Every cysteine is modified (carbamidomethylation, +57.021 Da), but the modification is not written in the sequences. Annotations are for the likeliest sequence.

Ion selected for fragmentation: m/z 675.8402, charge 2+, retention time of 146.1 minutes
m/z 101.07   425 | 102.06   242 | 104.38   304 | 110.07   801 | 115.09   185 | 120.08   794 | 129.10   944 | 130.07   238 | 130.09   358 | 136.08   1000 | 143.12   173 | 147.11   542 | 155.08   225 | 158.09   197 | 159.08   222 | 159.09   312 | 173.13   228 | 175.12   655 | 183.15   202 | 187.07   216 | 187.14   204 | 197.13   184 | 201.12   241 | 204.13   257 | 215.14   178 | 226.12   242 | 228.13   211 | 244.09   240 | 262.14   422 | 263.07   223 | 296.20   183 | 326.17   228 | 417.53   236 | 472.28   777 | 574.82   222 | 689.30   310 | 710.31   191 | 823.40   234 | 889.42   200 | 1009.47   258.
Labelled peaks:
y1 +K 147.11
y2 +D 262.14
y4 +PL 472.28
y1-H2O 129.10
y1-NH3 130.09
internal-PLD 326.17
Y immonium 136.08
Proposed peptide: GGNNM[+15.9949]LYLPLDK
Confidence in the match: 0.90
Mods: oxidation on M5; Elemental formula: C59H95N15O19S; Share of listed intensity explained: 32%; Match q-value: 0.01; Protein: Protein HflK (hflK, A0ABR4RBU8); Position in protein: 366-377; Stretches of unproven order: G1-L8, P9-L10

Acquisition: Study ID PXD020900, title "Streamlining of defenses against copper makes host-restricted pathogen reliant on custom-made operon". Organism of origin: Bordetella bronchiseptica. Experimental condition: material: cells; medium: Stainer-Scholte medium. The sample was digested using trypsin. Recorded on Q Exactive.